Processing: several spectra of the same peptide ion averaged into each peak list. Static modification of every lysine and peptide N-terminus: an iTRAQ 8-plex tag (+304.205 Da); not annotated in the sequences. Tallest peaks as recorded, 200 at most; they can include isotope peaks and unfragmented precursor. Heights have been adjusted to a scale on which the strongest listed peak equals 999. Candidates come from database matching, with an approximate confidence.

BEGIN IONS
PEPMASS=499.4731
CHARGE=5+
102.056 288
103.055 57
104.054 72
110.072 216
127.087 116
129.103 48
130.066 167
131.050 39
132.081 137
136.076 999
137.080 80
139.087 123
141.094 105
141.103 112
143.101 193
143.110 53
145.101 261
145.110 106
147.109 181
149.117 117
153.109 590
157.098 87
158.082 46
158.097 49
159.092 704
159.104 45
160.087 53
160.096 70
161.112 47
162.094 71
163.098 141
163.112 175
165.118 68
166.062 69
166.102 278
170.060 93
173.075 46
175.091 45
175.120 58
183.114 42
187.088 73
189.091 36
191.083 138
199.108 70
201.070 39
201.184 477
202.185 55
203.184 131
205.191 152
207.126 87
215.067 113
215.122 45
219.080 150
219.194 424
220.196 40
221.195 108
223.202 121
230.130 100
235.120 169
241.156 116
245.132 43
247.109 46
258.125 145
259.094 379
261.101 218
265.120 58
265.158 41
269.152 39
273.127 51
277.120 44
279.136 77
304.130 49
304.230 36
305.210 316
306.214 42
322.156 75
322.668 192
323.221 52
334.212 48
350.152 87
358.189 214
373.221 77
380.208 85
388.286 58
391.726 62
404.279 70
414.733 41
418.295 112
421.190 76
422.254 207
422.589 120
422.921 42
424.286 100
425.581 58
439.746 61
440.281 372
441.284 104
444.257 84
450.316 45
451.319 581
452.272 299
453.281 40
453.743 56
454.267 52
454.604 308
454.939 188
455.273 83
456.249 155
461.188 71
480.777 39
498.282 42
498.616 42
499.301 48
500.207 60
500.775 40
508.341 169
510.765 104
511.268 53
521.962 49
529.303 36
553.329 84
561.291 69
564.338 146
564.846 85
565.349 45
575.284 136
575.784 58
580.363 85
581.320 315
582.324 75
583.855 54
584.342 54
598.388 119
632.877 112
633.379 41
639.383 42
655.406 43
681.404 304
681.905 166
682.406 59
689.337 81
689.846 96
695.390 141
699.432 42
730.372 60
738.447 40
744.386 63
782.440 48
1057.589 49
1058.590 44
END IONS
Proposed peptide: FEYWAMPHKDEK
Reliability: 99%
Mods: only the fixed ones | Chemical formula: C95[13C]21H173N26[15N]3O29S | Monoisotopic mass: 2492.3290 Da | Explained intensity: 33% | Bonds covered: 8 of 11 | From protein: Protein/nucleic acid deglycase 1 (hchA, P31658) | Location: 104-115
Fragment matches: 102.056 -> immonium E; 104.054 -> immonium M; 110.072 -> immonium H; 136.076 -> immonium Y; 137.080 -> immonium Y isotope; 159.092 -> immonium W; 160.096 -> immonium W isotope; 305.210 -> whole tag; 306.214 -> whole tag isotope; 421.190 -> int. YWA; 422.254 -> y5^3+; 422.589 -> y5^3+ isotope; 422.921 -> y5^3+ 2nd isotope; 424.286 -> a1; 451.319 -> y1; 454.604 -> y6^3+; 454.939 -> y6^3+ isotope; 455.273 -> y6^3+ 2nd isotope; 521.962 -> y8^3+; 553.329 -> a2; 580.363 -> y2; 581.320 -> b2; 582.324 -> b2 isotope; 632.877 -> y5^2+; 633.379 -> y5^2+ isotope; 681.404 -> y6^2+; 681.905 -> y6^2+ isotope; 682.406 -> y6^2+ 2nd isotope; 695.390 -> y3; 744.386 -> b3; 782.440 -> y8^2+

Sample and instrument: Sampled organism(s): Escherichia coli. Fragmentation method: HCD.